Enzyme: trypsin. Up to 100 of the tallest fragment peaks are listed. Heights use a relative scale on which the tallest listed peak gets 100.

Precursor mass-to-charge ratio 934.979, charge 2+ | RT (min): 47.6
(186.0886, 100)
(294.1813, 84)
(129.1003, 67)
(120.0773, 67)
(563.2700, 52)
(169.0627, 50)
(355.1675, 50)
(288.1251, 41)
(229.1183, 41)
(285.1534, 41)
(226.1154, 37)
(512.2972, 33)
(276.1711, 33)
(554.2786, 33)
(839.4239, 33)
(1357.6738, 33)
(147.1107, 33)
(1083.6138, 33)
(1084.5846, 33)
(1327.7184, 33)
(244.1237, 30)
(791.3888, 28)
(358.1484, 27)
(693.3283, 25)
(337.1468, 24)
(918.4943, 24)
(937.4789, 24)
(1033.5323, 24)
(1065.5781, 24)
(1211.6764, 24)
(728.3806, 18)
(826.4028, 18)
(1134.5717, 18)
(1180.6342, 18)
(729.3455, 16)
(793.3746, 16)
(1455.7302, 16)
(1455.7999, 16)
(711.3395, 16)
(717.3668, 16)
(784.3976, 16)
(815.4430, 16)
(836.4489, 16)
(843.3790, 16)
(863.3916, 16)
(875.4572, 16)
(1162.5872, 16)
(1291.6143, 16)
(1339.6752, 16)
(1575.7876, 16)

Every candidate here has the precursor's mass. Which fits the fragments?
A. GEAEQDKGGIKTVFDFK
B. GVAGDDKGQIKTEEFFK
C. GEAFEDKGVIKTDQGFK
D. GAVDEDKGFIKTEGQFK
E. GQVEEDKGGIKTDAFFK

The answer is E. Totals of matched b and y ions: 3 for A, 4 for B, 3 for C, 3 for D and 10 for E.

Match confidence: confident, 99%
Peaks accounted for:
147.11  y1
169.06  b2-NH3
186.09  b2
276.17  y2-H2O
285.15  b3
294.18  y2
711.34  y6-NH3
728.38  y13 2+
784.40  y14-NH3 2+
839.42  y7-NH3
843.38  b8
1065.58  y10-H2O
1211.68  y11
1339.68  b13-H2O
1357.67  b13
1455.73  y13
1575.79  b15